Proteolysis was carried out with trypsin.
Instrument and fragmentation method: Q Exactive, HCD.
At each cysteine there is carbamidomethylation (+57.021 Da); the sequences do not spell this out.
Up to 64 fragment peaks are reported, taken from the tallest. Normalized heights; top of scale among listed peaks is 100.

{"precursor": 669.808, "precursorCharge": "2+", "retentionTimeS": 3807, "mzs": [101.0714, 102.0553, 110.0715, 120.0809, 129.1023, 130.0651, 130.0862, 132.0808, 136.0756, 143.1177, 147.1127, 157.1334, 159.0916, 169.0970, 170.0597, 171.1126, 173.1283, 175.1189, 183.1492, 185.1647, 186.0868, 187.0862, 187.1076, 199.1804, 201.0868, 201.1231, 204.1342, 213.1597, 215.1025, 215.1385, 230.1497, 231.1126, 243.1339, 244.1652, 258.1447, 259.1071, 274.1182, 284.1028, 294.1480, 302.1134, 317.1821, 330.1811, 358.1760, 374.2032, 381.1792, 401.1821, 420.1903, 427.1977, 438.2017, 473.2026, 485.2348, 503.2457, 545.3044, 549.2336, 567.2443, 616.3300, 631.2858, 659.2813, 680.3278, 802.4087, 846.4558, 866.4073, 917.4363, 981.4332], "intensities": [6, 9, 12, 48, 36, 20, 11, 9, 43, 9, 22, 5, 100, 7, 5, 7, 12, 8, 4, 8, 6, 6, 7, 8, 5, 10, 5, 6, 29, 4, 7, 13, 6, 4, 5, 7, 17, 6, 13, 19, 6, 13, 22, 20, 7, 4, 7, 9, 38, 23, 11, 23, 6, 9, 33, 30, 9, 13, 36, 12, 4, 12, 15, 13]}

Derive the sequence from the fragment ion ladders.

The precursor ion (m/z 669.808, charge 2+) has a neutral mass of 1337.601 Da.

y ions, from the C-terminus, starting at water plus a proton (19.018):
y1 147.1127: +128.0949 = K
y2 294.1480: +147.0353 = M(+15.99)
y3 381.1792: +87.0312 = S
y4 438.2017: +57.0225 = G
y5 567.2443: +129.0426 = E
y6 680.3278: +113.0835 = L/I
y7 866.4073: +186.0795 = W
y8 981.4332: +115.0259 = D
From: last y ion; to: whole peptide (MH+); difference: 357.18 = unidentified residues

b ladder, starting at 1.007 for a proton, read from the N-terminus:
b2 259.1071: +258.0998 = perhaps E + E
b3 358.1760: +99.0689 = V
b4 473.2026: +115.0266 = D
b5 659.2813: +186.0787 = W

Together the steps give <gap 258.0998>VDWLEGSM(+15.99)K, with each open stretch written as its mass. I and L are not distinguished.

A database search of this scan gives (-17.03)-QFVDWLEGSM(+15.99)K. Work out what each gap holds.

(-17.03)-QF weighs 258.100, for the gap of 258.0998.
The whole peptide comes to 1337.596 Da, against 1337.601 measured.

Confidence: almost certain
Marked peaks:
mz,ion
101.0714,Imm-Q
102.0553,Imm-E
120.0809,Imm-F
129.1023,y1-H2O+
130.0862,y1-NH3+
147.1127,y1+
159.0916,Imm-W
187.1076,int. VD-CO
215.1025,int. VD
215.1385,int. LE-CO
230.1497,y2-CH4SO+
231.1126,a2+
243.1339,int. LE
259.1071,b2+
274.1182,int. DW-CO
294.1480,y2+
302.1134,int. DW
317.1821,y3-CH4SO+
330.1811,a3+
358.1760,b3+
374.2032,y4-CH4SO+
381.1792,y3+
401.1821,int. VDW
420.1903,y4-H2O+
438.2017,y4+
473.2026,b4+
503.2457,y5-CH4SO+
549.2336,y5-H2O+
567.2443,y5+
616.3300,y6-CH4SO+
631.2858,a5+
659.2813,b5+
680.3278,y6+
802.4087,y7-CH4SO+
866.4073,y7+
917.4363,y8-CH4SO+
981.4332,y8+